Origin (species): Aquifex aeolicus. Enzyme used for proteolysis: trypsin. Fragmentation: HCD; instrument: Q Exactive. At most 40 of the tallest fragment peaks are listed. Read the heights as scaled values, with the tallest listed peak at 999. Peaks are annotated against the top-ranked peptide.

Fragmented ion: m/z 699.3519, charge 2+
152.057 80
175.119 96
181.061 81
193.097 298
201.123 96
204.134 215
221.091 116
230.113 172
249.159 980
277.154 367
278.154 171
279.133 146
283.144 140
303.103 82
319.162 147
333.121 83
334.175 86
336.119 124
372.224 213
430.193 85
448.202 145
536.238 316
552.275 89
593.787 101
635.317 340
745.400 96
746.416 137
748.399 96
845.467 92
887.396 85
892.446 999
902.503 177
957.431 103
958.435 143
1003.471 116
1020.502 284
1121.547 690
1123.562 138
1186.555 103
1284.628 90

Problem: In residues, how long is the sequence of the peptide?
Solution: 12 amino acid residues.

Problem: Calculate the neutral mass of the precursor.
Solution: 1396.689 Da, where the mass equals 2 times (m/z − 1.00728).

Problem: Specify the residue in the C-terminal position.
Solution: Lysine, K.

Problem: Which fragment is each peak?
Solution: SL internal (201.12), TQ internal (230.11), a2 (249.16), b2 (277.15), y2 (278.15), y4 (536.24), y10-18^2+ (552.28), y5 (635.32), b7-18 (745.40), y6 (748.40), y8 (892.45), y9-17 (1003.47), y9 (1020.50), y10 (1121.55), y11 (1284.63)

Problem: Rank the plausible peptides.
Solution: LYTQGSLVEEMK 99%

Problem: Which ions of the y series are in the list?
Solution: y2, y4, y5, y6, y8, y9, y10 and y11.

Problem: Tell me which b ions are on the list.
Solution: b2.